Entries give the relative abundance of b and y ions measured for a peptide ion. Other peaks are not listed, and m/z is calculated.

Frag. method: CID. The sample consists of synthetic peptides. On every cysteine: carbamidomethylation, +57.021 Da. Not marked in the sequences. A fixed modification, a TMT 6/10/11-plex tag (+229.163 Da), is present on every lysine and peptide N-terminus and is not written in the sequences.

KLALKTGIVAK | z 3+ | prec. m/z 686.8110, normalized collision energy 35
817.534 / 2500 "y6"; 806.560 / 5000 "b9²⁺"; 757.026 / 7500 "b8²⁺"; 736.502 / 5000 "y10²⁺"; 716.487 / 2500 "y5"; 700.512 / 7500 "b2"; 671.973 / 5000 "b6²⁺"; 659.465 / 10000 "y4"; 621.449 / 7500 "b5²⁺"; 587.428 / 5000 "b1"
546.381 / 5000 "y3"; 447.313 / 2500 "y2"; 376.276 / 2500 "y1"

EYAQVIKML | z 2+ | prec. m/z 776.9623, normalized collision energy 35
1194.712 / 1700 "y8"; 1031.648 / 1400 "y7"; 960.611 / 1200 "y6"; 933.524 / 1899 "b6"; 832.553 / 1100 "y5"; 820.440 / 2200 "b5"; 733.484 / 3701 "y4"; 721.372 / 3301 "b4"; 711.415 / 6299 "b8²⁺"; 645.895 / 10000 "b7²⁺"
620.400 / 2600 "y3"; 597.860 / 100 "y8²⁺"; 593.313 / 1700 "b3"; 522.276 / 1500 "b2"; 516.328 / 200 "y7²⁺"; 359.213 / 1600 "b1"

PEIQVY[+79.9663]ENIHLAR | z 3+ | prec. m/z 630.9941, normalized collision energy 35
1395.676 / 1100 "b9"; 1282.592 / 1100 "b8"; 1194.567 / 1200 "y9"; 1168.549 / 1000 "b7"; 1095.498 / 2800 "y8"; 1039.506 / 1200 "b6"; 858.932 / 2400 "b12²⁺"; 852.469 / 3601 "y7"; 823.413 / 3899 "b11²⁺"; 796.477 / 8198 "b5"
782.880 / 300 "y12²⁺"; 766.871 / 5498 "b10²⁺"; 723.426 / 3799 "y6"; 718.358 / 1200 "y11²⁺"; 697.408 / 10000 "b4"; 661.816 / 1700 "y10²⁺"; 609.383 / 8599 "y5"; 597.787 / 5298 "y9²⁺"; 569.350 / 7998 "b3"; 548.253 / 3701 "y8²⁺"
496.299 / 9902 "y4"; 456.266 / 5000 "b2"; 426.738 / 600 "y7²⁺"; 362.217 / 1100 "y6²⁺"; 359.240 / 4399 "y3"; 327.223 / 100 "b1"; 305.195 / 700 "y5²⁺"; 248.653 / 1400 "y4²⁺"; 246.156 / 1600 "y2"

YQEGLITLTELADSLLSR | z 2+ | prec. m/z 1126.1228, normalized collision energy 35
1990.095 / 200 "b16"; 1877.010 / 200 "b15"; 1859.012 / 1700 "y17"; 1763.927 / 400 "b14"; 1730.953 / 1500 "y16"; 1676.894 / 5498 "b13"; 1601.911 / 4600 "y15"; 1561.867 / 600 "b12"; 1544.889 / 700 "y14"; 1490.830 / 1100 "b11"
1431.805 / 3000 "y13"; 1377.746 / 2000 "b10"; 1318.721 / 6699 "y12"; 1248.704 / 2100 "b9"; 1217.674 / 2800 "y11"; 1147.656 / 1700 "b8"; 1104.589 / 6201 "y10"; 1034.572 / 2800 "b7"; 1003.542 / 2100 "y9"; 933.524 / 6802 "b6"
930.010 / 800 "y17²⁺"; 874.499 / 3101 "y8"; 865.980 / 700 "y16²⁺"; 820.440 / 6802 "b5"; 801.459 / 300 "y15²⁺"; 761.415 / 1400 "y7"; 716.406 / 400 "y13²⁺"; 707.356 / 3899 "b4"; 690.378 / 1200 "y6"; 659.864 / 300 "y12²⁺"
650.335 / 3601 "b3"; 609.340 / 100 "y11²⁺"; 575.351 / 10000 "y5"; 552.798 / 500 "y10²⁺"; 521.292 / 2400 "b2"; 488.319 / 500 "y4"; 393.234 / 1899 "b1"; 375.235 / 300 "y3"

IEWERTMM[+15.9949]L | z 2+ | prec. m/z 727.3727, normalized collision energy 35
1175.608 / 930 "b7"; 1111.491 / 4883 "y8"; 1044.568 / 233 "b6"; 982.448 / 5581 "y7"; 943.520 / 698 "b5"; 796.369 / 930 "y6"; 787.419 / 6279 "b4"; 667.327 / 3489 "y5"; 661.825 / 9067 "b8²⁺"; 658.376 / 3489 "b3"
588.308 / 4419 "b7²⁺"; 556.249 / 233 "y8²⁺"; 522.787 / 1628 "b6²⁺"; 511.225 / 233 "y4"; 491.728 / 465 "y7²⁺"; 472.297 / 10000 "b2"; 343.254 / 3489 "b1"; 279.137 / 698 "y2"

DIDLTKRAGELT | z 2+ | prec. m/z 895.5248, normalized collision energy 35
1445.853 / 500 "y11"; 1332.768 / 500 "y10"; 1217.741 / 3000 "y9"; 1144.698 / 200 "b6"; 1104.657 / 500 "y8"; 1003.610 / 400 "y7"; 835.996 / 8301 "b11²⁺"; 787.440 / 300 "b5"; 779.454 / 10000 "b10²⁺"; 723.430 / 9502 "y11²⁺"
714.932 / 1300 "b9²⁺"; 686.392 / 600 "b4"; 666.888 / 400 "y10²⁺"; 650.903 / 600 "b7²⁺"; 646.352 / 400 "y6"; 609.374 / 4700 "y9²⁺"; 573.308 / 3601 "b3"; 572.853 / 300 "b6²⁺"; 458.281 / 300 "b2"; 345.197 / 1000 "b1"

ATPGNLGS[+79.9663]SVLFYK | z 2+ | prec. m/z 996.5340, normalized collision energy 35
1691.861 / 500 "y13"; 1616.792 / 1700 "b13"; 1590.813 / 4800 "y12"; 1493.760 / 7900 "y11"; 1453.729 / 1600 "b12"; 1436.739 / 600 "y10"; 1322.696 / 1300 "y9"; 1306.661 / 2200 "b11"; 1209.612 / 2300 "y8"; 1193.577 / 1200 "b10"
1152.590 / 1000 "y7"; 1094.508 / 400 "b9"; 1007.476 / 100 "b8"; 985.592 / 3701 "y6"; 898.560 / 10000 "y5"; 846.434 / 1500 "y13²⁺"; 840.478 / 3999 "b7"; 799.492 / 6699 "y4"; 795.910 / 1100 "y12²⁺"; 783.456 / 3899 "b6"
747.384 / 3101 "y11²⁺"; 718.873 / 500 "y10²⁺"; 686.407 / 6899 "y3"; 670.372 / 2600 "b5"; 661.852 / 300 "y9²⁺"; 605.310 / 600 "y8²⁺"; 576.799 / 500 "y7²⁺"; 556.329 / 500 "b4"; 539.339 / 6299 "y2"; 499.308 / 600 "b3"
402.255 / 8198 "b2"; 376.276 / 9302 "y1"; 301.207 / 1801 "b1"

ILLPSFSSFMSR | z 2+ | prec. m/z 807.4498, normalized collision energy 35
1439.781 / 300 "b11"; 1352.749 / 200 "b10"; 1271.645 / 3301 "y11"; 1221.708 / 300 "b9"; 1158.561 / 2500 "y10"; 1074.640 / 300 "b8"; 1045.477 / 10000 "y9"; 987.608 / 200 "b7"; 948.424 / 400 "y8"; 900.576 / 300 "b6"
861.392 / 200 "y7"; 753.507 / 400 "b5"; 714.324 / 400 "y6"; 666.475 / 100 "b4"; 627.292 / 200 "y5"; 569.422 / 5698 "b3"; 540.260 / 100 "y4"; 523.242 / 400 "y9²⁺"; 456.338 / 4800 "b2"; 343.254 / 2700 "b1"

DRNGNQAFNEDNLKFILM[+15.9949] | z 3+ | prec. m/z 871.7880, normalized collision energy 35
1238.702 / 208 "y8"; 1224.655 / 833 "b17²⁺"; 1168.113 / 833 "b16²⁺"; 1135.083 / 417 "y17²⁺"; 1132.570 / 208 "b8"; 1123.675 / 625 "y7"; 1111.571 / 1042 "b15²⁺"; 1038.037 / 1042 "b14²⁺"; 1009.632 / 208 "y6"; 914.464 / 208 "b6"
896.548 / 417 "y5"; 859.408 / 417 "b13²⁺"; 850.450 / 10000 "y12²⁺"; 814.931 / 1250 "y11²⁺"; 802.866 / 1250 "b12²⁺"; 786.406 / 417 "b5"; 745.845 / 2708 "b11²⁺"; 741.397 / 3125 "y10²⁺"; 688.331 / 833 "b10²⁺"; 672.363 / 208 "b4"
623.810 / 625 "b9²⁺"; 615.341 / 417 "b3"; 566.788 / 208 "b8²⁺"; 505.320 / 208 "y6²⁺"; 493.254 / 208 "b7²⁺"; 457.736 / 208 "b6²⁺"; 345.197 / 1042 "b1"

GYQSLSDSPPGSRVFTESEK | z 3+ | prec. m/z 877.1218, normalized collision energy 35
1649.870 / 100 "y13"; 1405.680 / 100 "b12"; 1172.087 / 100 "y19²⁺"; 1127.545 / 800 "b19²⁺"; 1090.555 / 200 "y18²⁺"; 1068.578 / 800 "y7"; 1067.521 / 1000 "b8"; 1026.526 / 600 "y17²⁺"; 1019.508 / 800 "b17²⁺"; 983.010 / 700 "y16²⁺"
980.489 / 8198 "b7"; 969.509 / 500 "y6"; 926.468 / 500 "y15²⁺"; 904.462 / 100 "b15²⁺"; 882.952 / 200 "y14²⁺"; 865.462 / 400 "b6"; 830.928 / 300 "b14²⁺"; 825.438 / 10000 "y13²⁺"; 822.441 / 600 "y5"; 781.922 / 1300 "y12²⁺"
778.430 / 600 "b5"; 733.396 / 500 "y11²⁺"; 721.393 / 300 "y4"; 665.346 / 600 "b4"; 592.350 / 800 "y3"; 578.314 / 600 "b3"; 505.318 / 200 "y2"; 450.255 / 300 "b2"; 376.276 / 700 "y1"; 287.192 / 100 "b1"

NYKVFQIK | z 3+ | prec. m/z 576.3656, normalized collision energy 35
1351.814 / 100 "b7"; 1238.730 / 300 "b6"; 1110.671 / 300 "b5"; 963.603 / 300 "b4"; 864.534 / 700 "b3"; 863.555 / 1100 "y5"; 764.487 / 3799 "y4"; 692.442 / 2200 "y7²⁺"; 676.411 / 2100 "b7²⁺"; 619.869 / 10000 "b6²⁺"
617.418 / 3101 "y3"; 610.910 / 1200 "y6²⁺"; 555.839 / 6699 "b5²⁺"; 507.276 / 700 "b2"; 489.360 / 3601 "y2"; 482.305 / 8301 "b4²⁺"; 432.771 / 5698 "b3²⁺"; 376.276 / 3601 "y1"; 344.213 / 1100 "b1"; 188.642 / 200 "y1²⁺"

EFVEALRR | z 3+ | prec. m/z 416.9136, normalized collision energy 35
918.513 / 500 "b6"; 805.429 / 800 "b5"; 734.392 / 4600 "b4"; 644.384 / 300 "y5"; 605.350 / 3201 "b3"; 537.811 / 5801 "b7²⁺"; 515.341 / 900 "y4"; 506.281 / 3999 "b2"; 445.764 / 1000 "y7²⁺"; 444.304 / 500 "y3"
372.230 / 200 "y6²⁺"; 359.213 / 1500 "b1"; 331.220 / 800 "y2"; 322.696 / 600 "y5²⁺"; 258.174 / 10000 "y4²⁺"; 222.656 / 200 "y3²⁺"; 175.119 / 2400 "y1"; 166.114 / 300 "y2²⁺"

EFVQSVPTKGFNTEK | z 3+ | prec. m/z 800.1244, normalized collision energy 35
1479.857 / 900 "y9"; 1382.804 / 100 "y8"; 1117.609 / 200 "b8"; 1020.580 / 2200 "y14²⁺"; 1012.049 / 1600 "b14²⁺"; 947.046 / 1400 "y13²⁺"; 924.499 / 1400 "y6"; 919.509 / 2200 "b6"; 897.004 / 2000 "b12²⁺"; 867.477 / 300 "y5"
839.982 / 600 "b11²⁺"; 833.482 / 1700 "y11²⁺"; 820.440 / 1300 "b5"; 789.966 / 800 "y10²⁺"; 766.448 / 800 "b10²⁺"; 740.432 / 10000 "y9²⁺"; 737.937 / 1600 "b9²⁺"; 733.408 / 900 "b4"; 720.409 / 900 "y4"; 641.382 / 600 "y7²⁺"
606.366 / 1200 "y3"; 605.350 / 1200 "b3"; 506.281 / 1000 "b2"; 505.318 / 400 "y2"; 376.276 / 800 "y1"; 360.708 / 200 "y4²⁺"; 359.213 / 800 "b1"